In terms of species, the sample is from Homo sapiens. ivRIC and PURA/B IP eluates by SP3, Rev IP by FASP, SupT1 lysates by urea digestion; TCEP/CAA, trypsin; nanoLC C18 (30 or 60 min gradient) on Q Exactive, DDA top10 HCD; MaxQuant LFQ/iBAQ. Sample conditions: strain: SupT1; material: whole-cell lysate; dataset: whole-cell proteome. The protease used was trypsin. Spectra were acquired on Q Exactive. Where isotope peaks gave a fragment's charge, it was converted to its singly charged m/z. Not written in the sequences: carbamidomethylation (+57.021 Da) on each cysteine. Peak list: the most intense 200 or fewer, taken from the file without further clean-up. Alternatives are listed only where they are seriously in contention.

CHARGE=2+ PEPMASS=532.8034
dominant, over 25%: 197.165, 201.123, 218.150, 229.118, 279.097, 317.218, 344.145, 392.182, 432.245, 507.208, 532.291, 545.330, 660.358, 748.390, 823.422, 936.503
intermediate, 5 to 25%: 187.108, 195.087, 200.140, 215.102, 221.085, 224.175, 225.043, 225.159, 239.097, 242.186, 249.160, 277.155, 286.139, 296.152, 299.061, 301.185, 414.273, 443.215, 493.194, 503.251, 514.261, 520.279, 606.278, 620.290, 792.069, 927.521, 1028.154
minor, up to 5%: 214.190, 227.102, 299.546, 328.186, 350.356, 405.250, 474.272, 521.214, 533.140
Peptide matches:
  KLYDIDVAK (high, 99%)
Calculated monoisotopic mass: 1063.5914 Da
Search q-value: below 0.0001
Observed mass: 1063.592 Da
Explained peaks: 218.150 = y2; 317.218 = y3; 432.245 = y4; 545.330 = y5; 660.358 = y6; 823.422 = y7; 936.503 = y8; 242.186 = b2; 405.250 = b3; 520.279 = b4; 748.390 = b6; 200.140 = y2-H2O; 201.123 = y2-NH3; 224.175 = b2-H2O; 225.159 = b2-NH3; 503.251 = b4-NH3; 214.190 = a2; 187.108 = int(DV-CO); 215.102 = int(DV); 229.118 = int(DI); 249.160 = int(LY-CO); 277.155 = int(LY); 279.097 = int(YD); 286.139 = int(DVA); 328.186 = int(IDV); 344.145 = int(DID); 392.182 = int(LYD); 443.215 = int(DIDV); 507.208 = int(YDID)